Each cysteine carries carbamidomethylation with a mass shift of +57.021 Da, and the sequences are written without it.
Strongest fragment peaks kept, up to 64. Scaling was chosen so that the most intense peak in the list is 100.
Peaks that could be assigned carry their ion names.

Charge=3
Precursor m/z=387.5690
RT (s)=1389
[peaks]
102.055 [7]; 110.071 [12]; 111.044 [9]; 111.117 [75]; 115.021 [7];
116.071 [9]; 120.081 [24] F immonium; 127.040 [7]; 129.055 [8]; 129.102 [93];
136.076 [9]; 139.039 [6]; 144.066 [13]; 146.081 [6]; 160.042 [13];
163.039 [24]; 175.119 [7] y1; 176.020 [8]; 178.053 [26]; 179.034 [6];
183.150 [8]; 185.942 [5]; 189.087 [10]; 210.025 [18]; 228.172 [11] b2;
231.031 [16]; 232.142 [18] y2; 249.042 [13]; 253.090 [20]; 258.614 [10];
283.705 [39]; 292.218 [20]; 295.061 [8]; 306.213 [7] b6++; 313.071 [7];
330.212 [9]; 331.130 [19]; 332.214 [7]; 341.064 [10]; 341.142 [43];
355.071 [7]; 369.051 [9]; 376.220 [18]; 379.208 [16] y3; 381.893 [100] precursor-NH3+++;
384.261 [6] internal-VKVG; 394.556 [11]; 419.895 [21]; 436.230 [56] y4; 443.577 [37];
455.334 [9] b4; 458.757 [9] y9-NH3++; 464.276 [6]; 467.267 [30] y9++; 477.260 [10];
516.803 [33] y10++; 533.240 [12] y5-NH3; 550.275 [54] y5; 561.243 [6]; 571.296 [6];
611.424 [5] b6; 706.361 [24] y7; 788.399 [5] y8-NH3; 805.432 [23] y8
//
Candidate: KVKVGVNGFGR
Estimated probability: 0.99
PTMs: none; Bond coverage: 9 of 10; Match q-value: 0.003; Protein: Glyceraldehyde-3-phosphate dehydrogenase (GAPDH, P04406); Organism: Homo sapiens; Neutral mass: 1159.685 Da; Order not fixed by the main ion series: G5-V6

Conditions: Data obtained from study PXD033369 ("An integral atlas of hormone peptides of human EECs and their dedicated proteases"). Species sampled: Homo sapiens. Conditions of this sample: genotype: CPE knockout. Keep in mind that nobody digested this sample with a protease before measuring it. Spectra from Orbitrap Exploris 480.